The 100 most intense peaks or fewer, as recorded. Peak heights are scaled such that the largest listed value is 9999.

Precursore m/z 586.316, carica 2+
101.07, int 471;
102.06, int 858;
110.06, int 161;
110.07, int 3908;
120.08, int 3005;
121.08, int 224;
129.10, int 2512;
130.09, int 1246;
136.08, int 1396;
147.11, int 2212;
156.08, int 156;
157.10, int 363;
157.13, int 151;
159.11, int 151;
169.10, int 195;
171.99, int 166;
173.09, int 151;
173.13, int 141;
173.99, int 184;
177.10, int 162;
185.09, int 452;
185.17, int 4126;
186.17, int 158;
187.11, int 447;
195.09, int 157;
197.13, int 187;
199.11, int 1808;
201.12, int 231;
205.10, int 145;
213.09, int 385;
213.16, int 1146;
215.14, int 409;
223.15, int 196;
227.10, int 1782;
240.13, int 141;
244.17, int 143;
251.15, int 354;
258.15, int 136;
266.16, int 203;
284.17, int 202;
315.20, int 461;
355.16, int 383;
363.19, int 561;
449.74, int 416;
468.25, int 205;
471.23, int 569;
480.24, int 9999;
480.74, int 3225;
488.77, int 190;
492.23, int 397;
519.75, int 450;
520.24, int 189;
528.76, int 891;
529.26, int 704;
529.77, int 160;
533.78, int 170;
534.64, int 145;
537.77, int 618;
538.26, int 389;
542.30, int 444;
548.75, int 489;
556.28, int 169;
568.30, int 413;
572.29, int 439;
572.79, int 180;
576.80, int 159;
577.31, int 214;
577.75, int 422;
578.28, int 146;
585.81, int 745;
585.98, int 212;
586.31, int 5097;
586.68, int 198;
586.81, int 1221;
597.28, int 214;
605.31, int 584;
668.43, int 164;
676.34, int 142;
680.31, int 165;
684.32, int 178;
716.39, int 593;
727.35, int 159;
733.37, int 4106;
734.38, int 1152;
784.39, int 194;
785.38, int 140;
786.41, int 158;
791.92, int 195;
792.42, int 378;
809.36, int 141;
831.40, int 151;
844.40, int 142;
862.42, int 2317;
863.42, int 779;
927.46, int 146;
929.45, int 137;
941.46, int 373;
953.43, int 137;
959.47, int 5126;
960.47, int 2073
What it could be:
#1 VIPEGALESEK	99%
PTMs: none; Monoisotopic mass: 1170.6132 Da; Organism: Mus musculus; Precursor neutral mass: 1170.617 Da; Residues the ladder does not order: V1-I2, G5-A6, S9-E10
Fragment ions: 102.06 -> immonium E, 129.10 -> y1-H2O, 130.09 -> y1-NH3, 147.11 -> y1, 185.17 -> a2, 186.17 -> a2 isotope, 199.11 -> int(PE-CO), 213.16 -> b2, 227.10 -> int(PE), 258.15 -> y2-H2O, 355.16 -> int(PEGA), 363.19 -> y3, 468.25 -> int(PEGAL), 471.23 -> y9-H2O++, 480.24 -> y9++, 480.74 -> y9++ isotope, 492.23 -> y4, 577.31 -> p-H2O++, 586.31 -> p++, 597.28 -> int(PEGALE), 605.31 -> y5, 733.37 -> y7, 734.38 -> y7 isotope, 844.40 -> y8-H2O, 862.42 -> y8, 863.42 -> y8 isotope, 941.46 -> y9-H2O, 959.47 -> y9, 960.47 -> y9 isotope

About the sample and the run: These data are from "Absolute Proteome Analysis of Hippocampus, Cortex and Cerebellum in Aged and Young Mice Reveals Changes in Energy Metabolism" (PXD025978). The sample originates from Mus musculus. Experimental condition: strain: C57BL/10J; extract: SDS lysate, MED FASP LysC and trypsin digest. Digested with trypsin. How were the spectra acquired? On Q Exactive HF, using HCD.